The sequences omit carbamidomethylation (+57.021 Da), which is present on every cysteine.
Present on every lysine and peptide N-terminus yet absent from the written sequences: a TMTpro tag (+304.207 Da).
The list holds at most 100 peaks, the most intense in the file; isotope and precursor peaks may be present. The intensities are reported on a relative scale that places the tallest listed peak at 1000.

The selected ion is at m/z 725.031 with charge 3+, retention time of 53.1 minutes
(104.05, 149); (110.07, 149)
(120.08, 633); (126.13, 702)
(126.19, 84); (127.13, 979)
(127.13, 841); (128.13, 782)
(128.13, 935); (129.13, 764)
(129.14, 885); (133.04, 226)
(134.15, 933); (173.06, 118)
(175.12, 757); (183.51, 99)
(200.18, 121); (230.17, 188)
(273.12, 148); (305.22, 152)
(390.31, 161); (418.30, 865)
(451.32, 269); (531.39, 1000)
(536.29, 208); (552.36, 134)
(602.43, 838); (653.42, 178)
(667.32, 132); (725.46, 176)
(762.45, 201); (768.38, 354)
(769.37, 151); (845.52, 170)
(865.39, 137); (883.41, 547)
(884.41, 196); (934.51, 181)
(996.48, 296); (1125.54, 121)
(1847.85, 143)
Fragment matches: 175.12: y1 +R | 536.29: y4 +FVD | 667.32: y5 +M | 768.38: y6 +T | 883.41: y7 +D | 996.48: y8 +I | 1125.54: y9 +E | 418.30: b1 +L | 531.39: b2 +L | 602.43: b3 +A | 762.45: b4 +C | 934.51: b6 +DG | 273.12: y2-NH3 | 865.39: y7-H2O | 390.31: a1 | 173.06: internal DG | 104.05: imm(M) | 120.08: imm(F) | 133.04: imm(C(cam)) | 305.22: tag ion | 126.13: reporter ion | 127.13: reporter ion | 127.13: reporter ion | 128.13: reporter ion | 128.13: reporter ion | 129.13: reporter ion | 129.14: reporter ion | 134.15: reporter ion | 884.41: y7+i
Likeliest peptide: LLACDGNEIDTMFVDR (confidence 0.90)
Formula: C86[13C]7H150N22[15N]2O31S2
Calculated mass: 2172.0516 Da
Protein match: Phosphatidylserine lipase ABHD16A (Abhd16a, Q9Z1Q2)
Residues: 255-270
Protein's organism: Mus musculus
Neutral mass: 2172.071 Da

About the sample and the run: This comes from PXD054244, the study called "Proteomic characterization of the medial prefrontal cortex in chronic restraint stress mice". Origin (species): Mus musculus. Conditions of this sample: material: medial prefrontal cortex. Proteins were digested with trypsin. Spectra were acquired on Orbitrap Fusion Lumos.